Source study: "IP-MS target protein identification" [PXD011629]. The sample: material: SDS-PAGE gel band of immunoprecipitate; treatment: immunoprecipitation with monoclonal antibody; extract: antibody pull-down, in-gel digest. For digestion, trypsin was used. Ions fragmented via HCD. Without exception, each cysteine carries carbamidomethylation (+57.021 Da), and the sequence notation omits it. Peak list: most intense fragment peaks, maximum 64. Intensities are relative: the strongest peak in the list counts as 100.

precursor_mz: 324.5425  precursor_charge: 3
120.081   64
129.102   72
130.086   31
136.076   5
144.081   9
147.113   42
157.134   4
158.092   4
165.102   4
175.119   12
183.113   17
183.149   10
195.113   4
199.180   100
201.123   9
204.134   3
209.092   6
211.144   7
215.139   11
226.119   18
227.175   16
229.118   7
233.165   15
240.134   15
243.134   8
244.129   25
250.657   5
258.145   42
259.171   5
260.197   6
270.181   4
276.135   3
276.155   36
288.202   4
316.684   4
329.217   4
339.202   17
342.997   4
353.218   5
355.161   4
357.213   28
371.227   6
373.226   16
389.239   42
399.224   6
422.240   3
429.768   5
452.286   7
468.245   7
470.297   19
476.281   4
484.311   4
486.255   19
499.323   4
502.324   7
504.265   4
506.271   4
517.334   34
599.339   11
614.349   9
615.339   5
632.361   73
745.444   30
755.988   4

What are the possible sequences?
{"LLLDKIEK": "99%"}

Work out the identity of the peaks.
  129.102 y1-H2O
  130.086 y1-NH3
  147.113 y1
  199.180 a2
  201.123 int(LD-CO)
  215.139 int(IE-CO)
  227.175 b2
  229.118 int(LD)
  243.134 int(IE)
  244.129 int(DK)
  250.657 y4-NH3++
  258.145 y2-H2O
  259.171 y4++
  276.155 y2
  316.684 y5++
  357.213 int(LDK)
  371.227 y3-H2O
  373.226 y6++
  389.239 y3
  429.768 y7++
  470.297 int(LLDK)
  486.255 int(DKIE)
  499.323 y4-H2O
  517.334 y4
  614.349 y5-H2O
  615.339 y5-NH3
  632.361 y5
  745.444 y6